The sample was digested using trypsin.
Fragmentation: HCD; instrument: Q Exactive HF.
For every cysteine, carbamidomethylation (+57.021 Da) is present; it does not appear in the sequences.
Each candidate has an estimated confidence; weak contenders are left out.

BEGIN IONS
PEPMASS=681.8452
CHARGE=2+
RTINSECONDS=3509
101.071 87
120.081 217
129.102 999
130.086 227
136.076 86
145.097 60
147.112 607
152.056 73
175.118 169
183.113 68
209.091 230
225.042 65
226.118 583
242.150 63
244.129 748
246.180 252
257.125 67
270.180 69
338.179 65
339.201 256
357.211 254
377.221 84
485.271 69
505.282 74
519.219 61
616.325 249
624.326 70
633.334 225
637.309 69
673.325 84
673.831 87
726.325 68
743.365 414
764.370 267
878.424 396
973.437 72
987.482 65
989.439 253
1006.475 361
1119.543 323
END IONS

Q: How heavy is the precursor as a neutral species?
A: Using (m/z − 1.00728) × 2, the mass is 1361.676 Da.

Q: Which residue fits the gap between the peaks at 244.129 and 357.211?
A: Measured gap 113.082 versus residue mass 113.084: a match to leucine or isoleucine (L/I).

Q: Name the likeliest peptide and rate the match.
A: DKLQNMGAQMVK, 99%

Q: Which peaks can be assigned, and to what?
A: y1 = 147.112; y2 = 246.180; y3 = 377.221; y4 = 505.282; y6 = 633.334; y7 = 764.370; y8 = 878.424; y9 = 1006.475; y10 = 1119.543; y11++ = 624.326; b2 = 244.129; b3 = 357.211; b4 = 485.271; y1-H2O = 129.102; y1-NH3 = 130.086; y9-NH3 = 989.439; b2-H2O = 226.118; b3-H2O = 339.201; precursor-NH3++ = 673.325; internal LQ = 242.150; internal GAQ = 257.125; imm(Q) = 101.071; precursor-NH3++ M+1 = 673.831

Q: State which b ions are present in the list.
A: b2, b3 and b4.

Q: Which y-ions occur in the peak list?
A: y1, y2, y3, y4, y6, y7, y8, y9, y10 and y11.

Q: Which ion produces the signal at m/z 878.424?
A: The ion observed at m/z 878.424 is y8. It represents the last 8 residues (NMGAQMVK), charge 1+.

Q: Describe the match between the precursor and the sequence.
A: We calculate m/z 681.8470, so the error is -2.7 ppm.